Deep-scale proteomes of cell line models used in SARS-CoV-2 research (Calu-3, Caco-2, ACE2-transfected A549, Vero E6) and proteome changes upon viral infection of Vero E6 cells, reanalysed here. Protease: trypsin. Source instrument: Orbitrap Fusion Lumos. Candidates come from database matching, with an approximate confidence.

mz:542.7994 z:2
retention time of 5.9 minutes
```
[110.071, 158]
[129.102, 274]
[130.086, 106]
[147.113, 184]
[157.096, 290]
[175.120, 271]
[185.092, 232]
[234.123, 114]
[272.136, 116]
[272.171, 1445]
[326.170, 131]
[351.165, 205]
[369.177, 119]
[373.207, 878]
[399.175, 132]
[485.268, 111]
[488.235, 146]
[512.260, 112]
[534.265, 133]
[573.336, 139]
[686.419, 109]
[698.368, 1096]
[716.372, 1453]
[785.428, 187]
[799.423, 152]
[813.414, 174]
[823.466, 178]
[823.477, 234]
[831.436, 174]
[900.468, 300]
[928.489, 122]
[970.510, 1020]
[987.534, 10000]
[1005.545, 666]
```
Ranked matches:
- NFHLIQANK [90%]
Mods: none
Precursor error: +1.6 ppm
Matched intensity: 7%
Bonds covered: 4 of 8
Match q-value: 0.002
Neutral mass: 1083.584 Da
Peak assignments:
- 110.07: imm(H)
- 129.10: y1-H2O
- 130.09: y1-NH3
- 147.11: y1
- 234.12: a2
- 399.18: b3
- 512.26: b4
- 573.34: y5
- 686.42: y6
- 823.48: y7